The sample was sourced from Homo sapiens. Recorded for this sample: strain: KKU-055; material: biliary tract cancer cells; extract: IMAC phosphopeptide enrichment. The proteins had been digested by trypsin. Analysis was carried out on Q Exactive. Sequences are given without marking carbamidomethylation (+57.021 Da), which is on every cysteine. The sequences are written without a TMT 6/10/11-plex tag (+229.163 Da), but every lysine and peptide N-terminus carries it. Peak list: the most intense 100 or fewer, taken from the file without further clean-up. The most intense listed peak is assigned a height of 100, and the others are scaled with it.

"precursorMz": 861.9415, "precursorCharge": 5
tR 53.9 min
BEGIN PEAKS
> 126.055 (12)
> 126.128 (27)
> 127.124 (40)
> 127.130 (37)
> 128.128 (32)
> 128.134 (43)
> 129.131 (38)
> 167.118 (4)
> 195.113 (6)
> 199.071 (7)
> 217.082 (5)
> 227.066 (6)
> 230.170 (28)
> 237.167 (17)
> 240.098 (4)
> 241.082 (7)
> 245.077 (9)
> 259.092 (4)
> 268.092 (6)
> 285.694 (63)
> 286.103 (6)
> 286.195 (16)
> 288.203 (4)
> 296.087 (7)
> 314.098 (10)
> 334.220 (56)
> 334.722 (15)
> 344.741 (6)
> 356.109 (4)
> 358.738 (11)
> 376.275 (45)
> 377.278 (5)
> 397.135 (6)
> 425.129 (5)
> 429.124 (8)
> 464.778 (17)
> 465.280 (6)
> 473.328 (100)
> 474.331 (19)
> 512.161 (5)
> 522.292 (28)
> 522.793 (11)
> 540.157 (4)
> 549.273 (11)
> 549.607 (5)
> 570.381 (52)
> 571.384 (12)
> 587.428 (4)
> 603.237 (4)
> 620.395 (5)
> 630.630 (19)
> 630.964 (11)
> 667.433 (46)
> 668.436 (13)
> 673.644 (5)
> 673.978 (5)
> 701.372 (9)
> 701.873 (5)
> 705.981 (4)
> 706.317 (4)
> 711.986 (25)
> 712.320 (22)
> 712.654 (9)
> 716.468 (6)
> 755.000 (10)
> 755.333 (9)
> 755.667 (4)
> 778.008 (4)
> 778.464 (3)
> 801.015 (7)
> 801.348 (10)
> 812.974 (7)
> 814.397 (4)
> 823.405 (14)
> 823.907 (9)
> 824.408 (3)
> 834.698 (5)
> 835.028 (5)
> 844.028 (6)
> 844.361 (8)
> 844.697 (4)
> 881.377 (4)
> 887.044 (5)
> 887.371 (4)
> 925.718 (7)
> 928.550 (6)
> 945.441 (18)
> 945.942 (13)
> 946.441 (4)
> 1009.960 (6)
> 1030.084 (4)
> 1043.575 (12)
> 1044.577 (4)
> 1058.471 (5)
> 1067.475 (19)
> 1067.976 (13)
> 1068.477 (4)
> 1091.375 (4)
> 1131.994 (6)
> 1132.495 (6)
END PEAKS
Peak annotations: 376.275 = y1 +K; 473.328 = y2 +P; 237.167 = y2²⁺; 570.381 = y3 +P; 285.694 = y3²⁺; 667.433 = y4 +P; 334.220 = y4²⁺; 587.428 = b1 +K; 716.468 = b2 +E; 358.738 = b2²⁺; 928.550 = b4 +PD; 464.778 = b4²⁺; 1043.575 = b5 +D; 522.292 = b5²⁺; 701.372 = b8²⁺ +SRD; 823.405 = b10²⁺ +ED; 549.273 = b10³⁺; 945.441 = b12²⁺ +ED; 630.630 = b12³⁺; 1009.960 = b13²⁺ +E; 673.644 = b13³⁺; 1067.475 = b14²⁺ +D; 711.986 = b14³⁺; 1131.994 = b15²⁺ +E; 755.000 = b15³⁺; 778.464 = y5-H2O; 814.397 = b10-H2O²⁺; 1058.471 = b14-H2O²⁺; 167.118 = int PP-CO; 195.113 = int PP; 217.082 = int DE-CO; 227.066 = int DE-H2O; 241.082 = int EE-H2O; 245.077 = int DE; 259.092 = int EE; 230.170 = intact tag; 126.128 = tag reporter; 127.124 = tag reporter; 127.130 = tag reporter; 128.128 = tag reporter; 128.134 = tag reporter; 129.131 = tag reporter; 286.195 = y3²⁺+i; 334.722 = y4²⁺+i; 377.278 = y1+i; 465.280 = b4²⁺+i; 474.331 = y2+i; 522.793 = b5²⁺+i; 549.607 = b10³⁺+i; 571.384 = y3+i; 630.964 = b12³⁺+i; 668.436 = y4+i; 673.978 = b13³⁺+i; 701.873 = b8²⁺+i; 712.320 = b14³⁺+i; 712.654 = b14³⁺+2i; 755.333 = b15³⁺+i; 755.667 = b15³⁺+2i; 823.907 = b10²⁺+i; 824.408 = b10²⁺+2i; 945.942 = b12²⁺+i; 946.441 = b12²⁺+2i; 1044.577 = b5+i; 1067.976 = b14²⁺+i; 1068.477 = b14²⁺+2i; 1132.495 = b15²⁺+i
Best match: KEPDDSRDEDEDEDES[+79.9663]S[+79.9663]EEDS[+79.9663]EDEEPPPK
Confidence in the match: good, 90%
PTMs: phosphorylation on S16, phosphorylation on S17 and phosphorylation on S21
Calculated monoisotopic mass: 4304.6700 Da
Intensity explained: 85%
From protein: Heterochromatin protein 1-binding protein 3 (HP1BP3, Q5SSJ5)
Residues: 426-454